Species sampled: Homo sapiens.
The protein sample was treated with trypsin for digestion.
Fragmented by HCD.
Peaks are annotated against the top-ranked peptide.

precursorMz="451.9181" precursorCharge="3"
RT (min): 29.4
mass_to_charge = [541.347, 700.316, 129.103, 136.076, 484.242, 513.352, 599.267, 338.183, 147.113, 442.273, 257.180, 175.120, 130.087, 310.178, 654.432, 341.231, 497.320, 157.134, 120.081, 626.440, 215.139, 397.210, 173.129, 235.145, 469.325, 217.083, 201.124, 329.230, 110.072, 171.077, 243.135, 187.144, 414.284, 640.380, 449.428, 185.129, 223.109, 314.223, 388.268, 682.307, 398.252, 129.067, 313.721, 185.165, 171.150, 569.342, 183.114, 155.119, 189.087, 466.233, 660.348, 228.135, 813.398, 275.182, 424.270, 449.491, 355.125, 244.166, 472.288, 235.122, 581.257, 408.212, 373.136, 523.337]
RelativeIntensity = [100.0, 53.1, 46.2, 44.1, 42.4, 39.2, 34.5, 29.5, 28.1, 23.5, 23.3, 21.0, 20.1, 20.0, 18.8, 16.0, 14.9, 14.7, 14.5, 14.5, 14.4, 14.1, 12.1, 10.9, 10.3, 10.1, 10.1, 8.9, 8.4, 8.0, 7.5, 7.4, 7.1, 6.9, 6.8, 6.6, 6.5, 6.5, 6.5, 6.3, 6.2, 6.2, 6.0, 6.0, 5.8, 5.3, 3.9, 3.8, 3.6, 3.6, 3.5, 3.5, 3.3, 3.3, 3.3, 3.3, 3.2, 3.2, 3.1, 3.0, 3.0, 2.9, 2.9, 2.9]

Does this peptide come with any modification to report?
No.

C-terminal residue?
The residue is lysine (K).

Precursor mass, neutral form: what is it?
1352.732 Da, i.e. (m/z − 1.00728) × 3.

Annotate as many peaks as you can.
129.103: y1-18, 130.087: y1-17, 136.076: imm. Y, 147.113: y1, 157.134: a2, 173.129: TV-28 internal, 183.114: TV-18 internal, 185.129: b2, 187.144: IT-28 internal, 189.087: TD-28 internal, 201.124: TV internal, 215.139: IT internal, 217.083: TD internal, 310.178: y2, 341.231: b3, 397.210: y3, 424.270: b4-18, 466.233: y4-18, 484.242: y4, 513.352: a5, 523.337: b5-18, 541.347: b5, 581.257: y5-18, 599.267: y5, 626.440: a6, 654.432: b6, 682.307: y6-18, 700.316: y6, 813.398: y7

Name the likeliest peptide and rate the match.
1. ALRTVITDSSYK | 0.99

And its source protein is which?
UDP-glucuronosyltransferase 2A3 (UGT2A3, Q6UWM9), residues 426 to 437.